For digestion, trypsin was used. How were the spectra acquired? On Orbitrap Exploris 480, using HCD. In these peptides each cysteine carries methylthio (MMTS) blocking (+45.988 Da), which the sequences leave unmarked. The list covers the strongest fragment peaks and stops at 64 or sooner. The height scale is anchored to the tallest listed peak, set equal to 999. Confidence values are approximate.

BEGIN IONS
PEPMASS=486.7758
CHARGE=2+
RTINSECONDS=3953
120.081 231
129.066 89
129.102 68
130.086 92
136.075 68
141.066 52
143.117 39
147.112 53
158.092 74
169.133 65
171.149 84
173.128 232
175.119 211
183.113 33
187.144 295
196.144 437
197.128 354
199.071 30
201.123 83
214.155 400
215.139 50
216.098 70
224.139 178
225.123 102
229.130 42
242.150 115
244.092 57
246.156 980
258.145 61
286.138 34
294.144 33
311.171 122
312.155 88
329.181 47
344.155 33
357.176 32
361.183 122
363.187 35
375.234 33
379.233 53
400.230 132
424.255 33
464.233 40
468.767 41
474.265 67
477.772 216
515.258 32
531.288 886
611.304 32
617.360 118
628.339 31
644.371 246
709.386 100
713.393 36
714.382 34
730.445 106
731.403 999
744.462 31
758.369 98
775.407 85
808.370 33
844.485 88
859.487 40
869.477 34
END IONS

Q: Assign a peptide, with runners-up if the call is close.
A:
* QLSLGLDAR | 99%

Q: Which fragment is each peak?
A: 158.092 [y1-NH3], 173.128 [int(LS-CO)], 175.119 [y1], 183.113 [int(LS-H2O)], 201.123 [int(LS)], 214.155 [a2], 224.139 [b2-H2O], 225.123 [b2-NH3], 229.130 [y2-NH3], 242.150 [b2], 246.156 [y2], 258.145 [int(SLG)], 286.138 [int(GLD)], 311.171 [b3-H2O], 312.155 [b3-NH3], 329.181 [b3], 344.155 [y3-NH3], 357.176 [int(GLDA)], 361.183 [y3], 424.255 [b4-H2O], 474.265 [y4], 477.772 [parent-H2O²⁺], 531.288 [y5], 644.371 [y6], 709.386 [b7-H2O], 713.393 [y7-H2O], 714.382 [y7-NH3], 731.403 [y7], 844.485 [y8]
Probably mixed in: VVFLDPQR/2 at m/z 487.28, with 400.230 [y3], 515.258 [y4], 628.339 [y5], 775.407 [y6]